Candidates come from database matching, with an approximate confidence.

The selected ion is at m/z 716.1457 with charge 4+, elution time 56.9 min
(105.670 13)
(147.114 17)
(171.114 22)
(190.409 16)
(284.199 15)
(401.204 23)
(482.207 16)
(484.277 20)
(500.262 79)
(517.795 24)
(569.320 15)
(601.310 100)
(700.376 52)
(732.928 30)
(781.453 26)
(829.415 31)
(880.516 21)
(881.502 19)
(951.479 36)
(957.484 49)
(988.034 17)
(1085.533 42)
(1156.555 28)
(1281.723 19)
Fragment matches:
y5 500.26
y6 601.31
y7 700.38
y8 829.42
y10 957.48
y12 1085.53
y13 1156.56
b2 171.11
b3 284.20
b5 484.28
b8 781.45
b9 880.52
internal LAES 401.20
Sequence: VALAESPLVTALDLAAAVAGAGAEVTGGNPR
Match probability: 0.90
Modifications: none | Elemental formula: C124H209N35O42 | Calculated mass: 2860.5294 Da | Error: +8.5 ppm | Matched intensity: 70% | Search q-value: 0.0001 | Observed mass: 2860.554 Da | Order taken from the database: V1-A2, A4-E5, S6-L8, T10-V18, G20-A21, G22-A23, G27-R31

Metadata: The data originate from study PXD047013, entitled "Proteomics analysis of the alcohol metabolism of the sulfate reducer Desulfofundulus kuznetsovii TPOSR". The sample was sourced from Desulfofundulus sp. TPOSR. Enzymatic digestion was performed using trypsin. Instrument = Orbitrap Exploris 480; fragmentation = HCD.